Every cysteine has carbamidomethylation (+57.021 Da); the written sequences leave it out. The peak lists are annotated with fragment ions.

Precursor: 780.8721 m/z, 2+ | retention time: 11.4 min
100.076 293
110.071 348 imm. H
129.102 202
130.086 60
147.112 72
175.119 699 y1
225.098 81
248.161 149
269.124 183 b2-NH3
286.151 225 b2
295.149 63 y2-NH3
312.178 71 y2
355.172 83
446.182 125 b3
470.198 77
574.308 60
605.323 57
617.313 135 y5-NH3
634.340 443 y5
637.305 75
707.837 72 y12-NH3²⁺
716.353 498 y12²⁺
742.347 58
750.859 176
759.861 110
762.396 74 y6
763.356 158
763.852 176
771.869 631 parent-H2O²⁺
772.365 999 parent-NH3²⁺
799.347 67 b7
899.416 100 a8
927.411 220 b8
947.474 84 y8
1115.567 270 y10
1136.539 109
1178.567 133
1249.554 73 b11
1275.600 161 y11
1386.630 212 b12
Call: ERCPAGQQPPQHR
Posterior probability: 0.99
PTMs: only the fixed ones; Mass error: -5.1 ppm; Cleavages seen: 8 of 12; From protein: Neurabin-2 (PPP1R9B, Q96SB3); Residues: 270-282; Order taken from the database: P4-A5, G6-Q7, P9-Q11

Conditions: Species sampled: Homo sapiens. Sample details: run type: fraction series; strain: MHCC97H; material: cells; health: hepatocellular carcinoma; method: Q Exactive, data-dependent LC-MS/MS. Ions fragmented via HCD.